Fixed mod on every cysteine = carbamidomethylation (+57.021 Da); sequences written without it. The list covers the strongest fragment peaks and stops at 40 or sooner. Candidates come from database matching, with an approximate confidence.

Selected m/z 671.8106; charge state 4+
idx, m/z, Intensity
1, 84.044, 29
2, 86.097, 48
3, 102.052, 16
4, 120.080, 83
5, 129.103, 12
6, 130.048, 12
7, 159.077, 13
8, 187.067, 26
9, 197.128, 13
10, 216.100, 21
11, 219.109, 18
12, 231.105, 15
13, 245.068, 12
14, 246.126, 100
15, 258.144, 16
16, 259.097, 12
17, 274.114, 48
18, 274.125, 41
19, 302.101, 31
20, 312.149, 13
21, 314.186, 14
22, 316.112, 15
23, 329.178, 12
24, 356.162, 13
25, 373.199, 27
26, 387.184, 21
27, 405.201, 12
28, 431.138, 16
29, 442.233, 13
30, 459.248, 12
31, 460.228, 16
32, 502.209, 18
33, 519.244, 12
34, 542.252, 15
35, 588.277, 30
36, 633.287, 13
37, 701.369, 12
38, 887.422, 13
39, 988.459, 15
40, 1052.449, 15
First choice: CIVSQLAFADGEEIVTGNM[Oxidation]NNEEK
Certainty: strong, 90%
Mods: oxidation on M19; Formula: C111H178N30O43S2; Monoisotopic mass: 2683.2105 Da; Error: +1.0 ppm; Share of listed intensity explained: 64%; Measured neutral mass: 2683.213 Da
Ions assigned:
a2 246.13
imm F 120.08
imm L/I 86.10
b2 274.13
internal DGE 302.10
b5 588.28
imm E-H2O 84.04
b3 373.20
internal SQ 216.10
y3-H2O 387.18
y4-NH3 502.21
y2-H2O 258.14
b4 460.23
y9 1052.45
internal TG 159.08
y5 633.29
y3 405.20
y4 519.24
b6 701.37
y1-H2O 129.10

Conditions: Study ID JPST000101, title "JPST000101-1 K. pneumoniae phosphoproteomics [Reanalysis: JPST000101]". The sample is from Klebsiella pneumoniae. The proteins underwent trypsin digestion. What were the spectra measured on? TripleTOF 5600.